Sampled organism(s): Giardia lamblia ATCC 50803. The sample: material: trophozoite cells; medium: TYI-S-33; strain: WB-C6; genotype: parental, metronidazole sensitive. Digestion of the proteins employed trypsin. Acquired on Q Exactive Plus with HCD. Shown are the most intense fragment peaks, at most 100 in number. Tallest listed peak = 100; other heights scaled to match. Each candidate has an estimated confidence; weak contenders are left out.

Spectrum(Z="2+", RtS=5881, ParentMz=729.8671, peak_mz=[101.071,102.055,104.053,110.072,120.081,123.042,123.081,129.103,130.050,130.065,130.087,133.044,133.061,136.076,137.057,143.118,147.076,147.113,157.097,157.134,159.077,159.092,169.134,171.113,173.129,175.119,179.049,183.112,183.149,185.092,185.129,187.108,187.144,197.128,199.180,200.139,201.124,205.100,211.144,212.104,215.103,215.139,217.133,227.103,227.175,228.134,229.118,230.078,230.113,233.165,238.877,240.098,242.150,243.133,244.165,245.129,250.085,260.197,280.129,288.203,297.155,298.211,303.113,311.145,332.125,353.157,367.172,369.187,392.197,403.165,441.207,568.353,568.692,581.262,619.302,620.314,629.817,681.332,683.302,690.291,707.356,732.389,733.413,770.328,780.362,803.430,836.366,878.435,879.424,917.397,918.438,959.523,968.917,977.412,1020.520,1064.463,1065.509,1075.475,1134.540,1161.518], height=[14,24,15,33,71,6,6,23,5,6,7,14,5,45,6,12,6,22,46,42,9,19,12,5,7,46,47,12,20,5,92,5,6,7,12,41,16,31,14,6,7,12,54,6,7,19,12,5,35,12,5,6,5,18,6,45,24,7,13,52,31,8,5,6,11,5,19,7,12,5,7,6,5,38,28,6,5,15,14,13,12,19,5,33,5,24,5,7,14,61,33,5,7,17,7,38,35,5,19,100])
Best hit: ALLPFFSYETDR (near certain, 99%)
Error: +0.4 ppm | Cleavages seen: 7 of 11 | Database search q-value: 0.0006 | From protein: Ankyrin repeat protein 3 (GL50803_00113603, A8BKT4) | Taxon: Giardia intestinalis | Measured neutral mass: 1457.720 Da
Annotated peaks: 102.055 -> imm. E, 120.081 -> imm. F, 136.076 -> imm. Y, 157.134 -> a2, 175.119 -> y1, 185.129 -> b2, 298.211 -> b3, 392.197 -> int(PFF), 581.262 -> y9(2+), 683.302 -> y5, 770.328 -> y6, 917.397 -> y7, 1064.463 -> y8, 1161.518 -> y9